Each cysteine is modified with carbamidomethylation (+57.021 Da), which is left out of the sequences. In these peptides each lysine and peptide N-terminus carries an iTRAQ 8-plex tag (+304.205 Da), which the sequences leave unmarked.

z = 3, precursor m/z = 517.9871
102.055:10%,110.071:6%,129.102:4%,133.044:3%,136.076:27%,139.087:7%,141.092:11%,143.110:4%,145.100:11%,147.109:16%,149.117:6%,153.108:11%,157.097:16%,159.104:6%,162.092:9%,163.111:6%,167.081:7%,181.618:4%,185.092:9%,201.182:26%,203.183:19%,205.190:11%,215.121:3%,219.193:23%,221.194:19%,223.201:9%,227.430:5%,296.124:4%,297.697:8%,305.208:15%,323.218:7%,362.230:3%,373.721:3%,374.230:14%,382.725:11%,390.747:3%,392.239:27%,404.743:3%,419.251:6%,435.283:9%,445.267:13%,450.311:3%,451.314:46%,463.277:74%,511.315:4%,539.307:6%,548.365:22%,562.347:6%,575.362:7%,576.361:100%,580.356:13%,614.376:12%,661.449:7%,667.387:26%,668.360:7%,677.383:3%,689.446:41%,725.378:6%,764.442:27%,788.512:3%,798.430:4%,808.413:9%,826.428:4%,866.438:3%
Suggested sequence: SAILVPSEK
Estimated probability: 99%
Mods: only the fixed ones
Theoretical neutral mass: 1550.9493 Da
Mass error: -6.3 ppm
Cleavages seen: 8 of 8
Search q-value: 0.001
Order not shown by the fragments: none
Marked peaks:
m/z 102.055: Imm-E
m/z 157.097: internal PS-CO
m/z 167.081: internal PS-H2O
m/z 185.092: internal PS
m/z 305.208: whole tag
m/z 373.721: y4-H2O^2
m/z 382.725: y4^2
m/z 392.239: b1
m/z 435.283: a2
m/z 445.267: b2-H2O
m/z 451.314: y1
m/z 463.277: b2
m/z 548.365: a3
m/z 562.347: y2-H2O
m/z 576.361: b3
m/z 580.356: y2
m/z 661.449: a4
m/z 667.387: y3
m/z 689.446: b4
m/z 764.442: y4
m/z 788.512: b5

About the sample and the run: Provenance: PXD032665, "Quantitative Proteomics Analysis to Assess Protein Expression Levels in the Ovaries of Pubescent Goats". Sample source (organism): Capra hircus. Conditions of this sample: strain: Anhui white goat; material: ovary; itraq mix: prepubertal and pubertal ovaries. Digested with trypsin. Run on Q Exactive HF.